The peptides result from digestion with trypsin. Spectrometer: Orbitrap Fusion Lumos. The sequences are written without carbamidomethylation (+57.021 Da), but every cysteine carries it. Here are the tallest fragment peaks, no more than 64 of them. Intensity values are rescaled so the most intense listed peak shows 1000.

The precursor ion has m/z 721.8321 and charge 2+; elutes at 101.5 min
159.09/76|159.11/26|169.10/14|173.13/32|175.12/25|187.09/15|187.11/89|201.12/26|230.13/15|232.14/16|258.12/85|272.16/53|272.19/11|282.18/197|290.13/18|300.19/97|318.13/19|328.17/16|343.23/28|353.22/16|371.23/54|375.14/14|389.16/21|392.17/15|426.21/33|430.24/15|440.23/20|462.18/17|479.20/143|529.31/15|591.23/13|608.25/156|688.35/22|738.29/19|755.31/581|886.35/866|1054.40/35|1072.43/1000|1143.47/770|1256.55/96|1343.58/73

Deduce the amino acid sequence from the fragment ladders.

With m/z 721.8321 and charge 2+, the precursor has a neutral mass of 1441.650 Da.

y series | from C-terminus | start H2O + H+ (19.018):
y1 175.12: +156.10 = R
y2 232.14: +57.02 = G
y3 392.17: +160.03 = C(+57.02)
y4 479.20: +87.03 = S
y5 608.25: +129.05 = E
y6 755.31: +147.06 = F
y7 886.35: +131.04 = M
y8 1072.43: +186.08 = W
y9 1143.47: +71.04 = A
y10 1256.55: +113.08 = L/I
y11 1343.58: +87.03 = S
Interval from the last y ion to the full peptide (MH+): 99.08 = V

b series, N-terminal end first, starting from the mass of a proton (1.007):
b2 187.11: +186.10 = a gap that may be S + V (this step gives no order)
b3 300.19: +113.08 = L/I
b4 371.23: +71.04 = A
b6 688.35: +317.12 = a gap that may be M + W (this step gives no order)

The match is VSIAWMFESCGR (calculated mass 1441.648 Da). The mass differences alone cannot distinguish L from I.

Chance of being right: 0.99
Assignments: 159.09 = Imm-W, 159.11 = a2, 169.10 = b2-H2O, 173.13 = internal SI-CO, 175.12 = y1, 187.11 = b2, 201.12 = internal SI, 230.13 = internal AW-CO, 232.14 = y2, 258.12 = internal AW, 272.16 = internal SIA, 282.18 = b3-H2O, 290.13 = internal WM-CO, 300.19 = b3, 318.13 = internal WM, 343.23 = a4, 353.22 = b4-H2O, 371.23 = b4, 375.14 = y3-NH3, 389.16 = internal AWM, 392.17 = y3, 462.18 = y4-NH3, 479.20 = y4, 608.25 = y5, 688.35 = b6, 738.29 = y6-NH3, 755.31 = y6, 886.35 = y7, 1072.43 = y8, 1143.47 = y9, 1256.55 = y10, 1343.58 = y11